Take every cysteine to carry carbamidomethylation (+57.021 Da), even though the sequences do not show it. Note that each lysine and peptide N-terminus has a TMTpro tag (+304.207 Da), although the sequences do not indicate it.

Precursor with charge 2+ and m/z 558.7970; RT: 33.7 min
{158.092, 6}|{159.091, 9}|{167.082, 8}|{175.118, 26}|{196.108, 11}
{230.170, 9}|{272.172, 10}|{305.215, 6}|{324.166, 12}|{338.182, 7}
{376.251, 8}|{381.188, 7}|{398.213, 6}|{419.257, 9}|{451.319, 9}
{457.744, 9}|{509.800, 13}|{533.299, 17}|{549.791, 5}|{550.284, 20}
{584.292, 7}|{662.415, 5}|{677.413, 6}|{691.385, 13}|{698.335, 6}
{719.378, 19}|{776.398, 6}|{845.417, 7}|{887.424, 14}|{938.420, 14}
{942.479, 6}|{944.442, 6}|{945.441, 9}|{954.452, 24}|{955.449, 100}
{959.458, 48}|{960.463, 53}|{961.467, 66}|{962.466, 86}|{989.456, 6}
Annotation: 175.118 [y1], 550.284 [precursor-NH3++], 719.378 [b3], 533.299 [b2], 691.385 [a3], 324.166 [y3-NH3], 272.172 [y2], 159.091 [immonium W], 419.257 [b1], 381.188 [y4-NH3], 584.292 [y5], 845.417 [b5], 776.398 [b4], 398.213 [y4], 942.479 [b6], 698.335 [y6], 305.215 [whole tag], 158.092 [y1-NH3], 549.791 [precursor-H2O++]
Leading candidate: NNWGS[Dehydrated]PR 90%
Monoisotopic mass: 1115.5797 Da
Explained intensity: 28%
Cleavages seen: 6 of 6
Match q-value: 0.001
Source protein: Integrin alpha-7 (ITGA7, Q13683)
Residues: 1146-1152
Residues the ladder does not order: none

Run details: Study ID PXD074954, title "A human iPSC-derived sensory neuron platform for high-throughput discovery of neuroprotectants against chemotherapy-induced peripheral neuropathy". The sample comes from Homo sapiens. Conditions of this sample: run type: fraction series; extract: Fe-NTA phosphopeptide enrichment; fraction: 4. Proteolysis was carried out with trypsin. Recorded with HCD fragmentation (instrument: Orbitrap Ascend).